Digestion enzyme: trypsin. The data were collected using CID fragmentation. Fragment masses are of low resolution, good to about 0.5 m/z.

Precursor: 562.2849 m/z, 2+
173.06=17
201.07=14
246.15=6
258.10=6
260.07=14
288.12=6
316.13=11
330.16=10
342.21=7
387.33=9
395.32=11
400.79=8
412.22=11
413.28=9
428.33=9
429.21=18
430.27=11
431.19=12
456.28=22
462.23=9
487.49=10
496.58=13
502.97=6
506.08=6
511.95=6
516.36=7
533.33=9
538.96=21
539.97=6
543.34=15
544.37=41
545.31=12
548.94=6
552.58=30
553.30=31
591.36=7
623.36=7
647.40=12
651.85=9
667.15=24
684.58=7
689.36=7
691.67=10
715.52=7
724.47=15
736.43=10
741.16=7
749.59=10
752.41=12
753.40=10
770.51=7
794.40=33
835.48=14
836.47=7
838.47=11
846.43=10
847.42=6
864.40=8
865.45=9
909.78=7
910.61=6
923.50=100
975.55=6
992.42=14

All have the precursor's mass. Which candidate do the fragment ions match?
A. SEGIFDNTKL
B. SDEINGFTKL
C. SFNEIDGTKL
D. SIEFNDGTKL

D - SIEFNDGTKL. b and y ions matched: 5 for A, 4 for B, 6 for C and 12 for D.

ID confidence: secure, 99%
Assigned peaks:
923.50 → y8
794.40 → y7
553.30 → precursor-H2O^2+
173.06 → a2
260.07 → y2
201.07 → b2
992.42 → b9
647.40 → y6
330.16 → b3
846.43 → b8-H2O
533.33 → y5
462.23 → y8^2+
864.40 → b8
591.36 → b5
516.36 → y5-NH3
689.36 → b6-NH3
975.55 → b9-NH3